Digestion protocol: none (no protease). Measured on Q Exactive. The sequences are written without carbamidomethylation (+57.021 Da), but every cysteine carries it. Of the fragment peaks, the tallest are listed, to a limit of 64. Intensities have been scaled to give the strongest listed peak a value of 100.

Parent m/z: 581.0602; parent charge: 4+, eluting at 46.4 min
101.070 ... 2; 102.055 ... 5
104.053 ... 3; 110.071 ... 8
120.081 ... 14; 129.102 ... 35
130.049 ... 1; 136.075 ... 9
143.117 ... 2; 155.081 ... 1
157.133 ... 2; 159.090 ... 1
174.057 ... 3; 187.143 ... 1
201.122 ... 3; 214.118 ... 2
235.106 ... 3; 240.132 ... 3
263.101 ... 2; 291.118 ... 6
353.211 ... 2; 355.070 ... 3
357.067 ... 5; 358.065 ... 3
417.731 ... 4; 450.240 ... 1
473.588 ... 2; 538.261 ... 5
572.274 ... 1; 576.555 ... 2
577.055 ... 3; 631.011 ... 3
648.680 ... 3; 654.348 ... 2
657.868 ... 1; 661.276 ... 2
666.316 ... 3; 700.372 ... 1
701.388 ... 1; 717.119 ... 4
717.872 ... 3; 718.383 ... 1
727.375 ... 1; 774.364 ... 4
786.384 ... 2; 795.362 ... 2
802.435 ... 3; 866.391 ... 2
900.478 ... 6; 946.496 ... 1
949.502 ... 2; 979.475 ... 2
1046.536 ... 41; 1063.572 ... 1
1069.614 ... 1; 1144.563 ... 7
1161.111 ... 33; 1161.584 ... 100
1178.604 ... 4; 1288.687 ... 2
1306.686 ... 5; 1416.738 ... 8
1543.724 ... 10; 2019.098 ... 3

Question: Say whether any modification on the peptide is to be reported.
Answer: Yes, the peptide is modified: acetylation on the N-terminus.

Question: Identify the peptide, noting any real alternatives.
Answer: [+42.0106]-MEKTELIQKAKLAEQAERY, secure

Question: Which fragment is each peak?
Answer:
ion	m/z
y(10)-NH3	1161.584
Imm-Y	136.075
y(12)-H2O	1416.738
y(4)	538.261
y(11)	1306.686
Imm-E	102.055
y(10)	1178.604
b(6)	774.364
y(17)	2019.098
y(12)++	717.872
Imm-M	104.053
y(5)	666.316
b(1)	174.057
y(16)+++	631.011
y(7)	866.391
Imm-Q	101.070
y(8)	979.475
b(5)	661.276
y(11)-H2O	1288.687
p-H2O++++	576.555
y(6)	795.362